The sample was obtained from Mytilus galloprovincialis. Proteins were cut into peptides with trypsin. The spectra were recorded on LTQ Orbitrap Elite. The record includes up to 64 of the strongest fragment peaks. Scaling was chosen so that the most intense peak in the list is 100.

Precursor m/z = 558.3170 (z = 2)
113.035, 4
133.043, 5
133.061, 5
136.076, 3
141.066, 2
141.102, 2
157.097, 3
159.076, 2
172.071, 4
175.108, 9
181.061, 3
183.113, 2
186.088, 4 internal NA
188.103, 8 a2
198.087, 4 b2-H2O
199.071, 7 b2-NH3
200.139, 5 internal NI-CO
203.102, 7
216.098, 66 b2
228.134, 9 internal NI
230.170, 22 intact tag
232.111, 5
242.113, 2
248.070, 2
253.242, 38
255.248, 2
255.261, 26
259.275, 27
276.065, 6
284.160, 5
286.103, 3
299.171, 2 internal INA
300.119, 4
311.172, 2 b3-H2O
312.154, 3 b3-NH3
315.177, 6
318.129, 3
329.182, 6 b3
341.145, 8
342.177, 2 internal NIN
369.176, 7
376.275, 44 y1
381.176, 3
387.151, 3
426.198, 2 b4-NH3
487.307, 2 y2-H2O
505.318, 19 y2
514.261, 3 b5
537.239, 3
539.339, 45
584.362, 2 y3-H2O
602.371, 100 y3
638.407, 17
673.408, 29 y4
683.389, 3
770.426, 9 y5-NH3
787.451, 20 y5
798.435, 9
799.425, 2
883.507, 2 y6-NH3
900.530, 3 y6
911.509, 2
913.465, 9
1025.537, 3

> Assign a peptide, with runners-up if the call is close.
* TNINAPEK[+229.1629] | 0.99

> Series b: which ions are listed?
b2, b3 and b5.